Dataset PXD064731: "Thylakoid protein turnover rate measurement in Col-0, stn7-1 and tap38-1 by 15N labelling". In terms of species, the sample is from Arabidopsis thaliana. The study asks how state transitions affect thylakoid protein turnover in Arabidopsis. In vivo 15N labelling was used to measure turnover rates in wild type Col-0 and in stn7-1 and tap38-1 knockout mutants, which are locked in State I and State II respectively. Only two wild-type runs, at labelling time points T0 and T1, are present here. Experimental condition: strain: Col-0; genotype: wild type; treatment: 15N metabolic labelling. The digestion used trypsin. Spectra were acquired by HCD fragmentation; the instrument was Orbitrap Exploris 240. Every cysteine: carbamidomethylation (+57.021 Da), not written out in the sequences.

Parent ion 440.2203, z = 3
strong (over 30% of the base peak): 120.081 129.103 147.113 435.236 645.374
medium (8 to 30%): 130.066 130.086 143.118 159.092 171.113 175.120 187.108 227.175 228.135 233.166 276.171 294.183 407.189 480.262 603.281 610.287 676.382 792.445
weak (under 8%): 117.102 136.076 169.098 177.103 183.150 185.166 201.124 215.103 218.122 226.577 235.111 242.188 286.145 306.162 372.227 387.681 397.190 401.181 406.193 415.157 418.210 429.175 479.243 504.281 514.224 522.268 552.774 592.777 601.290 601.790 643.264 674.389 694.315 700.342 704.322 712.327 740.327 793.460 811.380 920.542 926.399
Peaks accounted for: 147.11 = y(1); 294.18 = y(2); 480.26 = y(3); 676.38 = y(5); 479.24 = y(7)^2; 552.77 = y(8)^2; 610.29 = y(9)^2; 215.10 = b(2); 643.26 = b(5); 740.33 = b(6); 129.10 = y(1)-18; 130.09 = y(1)-17; 276.17 = y(2)-18; 811.38 = y(6)-18; 406.19 = y(6)-18^2; 601.29 = y(9)-18^2; 187.11 = a(2); 712.33 = a(6); 429.18 = int(FKE[Cation:Al]); 120.08 = immonium F; 159.09 = immonium W; 601.79 = y(9)-18^2 isotope
Top hit: VDFKEPVWFK with an aluminium ion in place of three protons (+23.958 Da) (unlocalised)
Conf.: good
Source protein: Chlorophyll a-b binding protein 3, chloroplastic (LHCB3, Q9S7M0) | Residues: 122-131 | Organism: Arabidopsis thaliana | Measured neutral mass: 1317.639 Da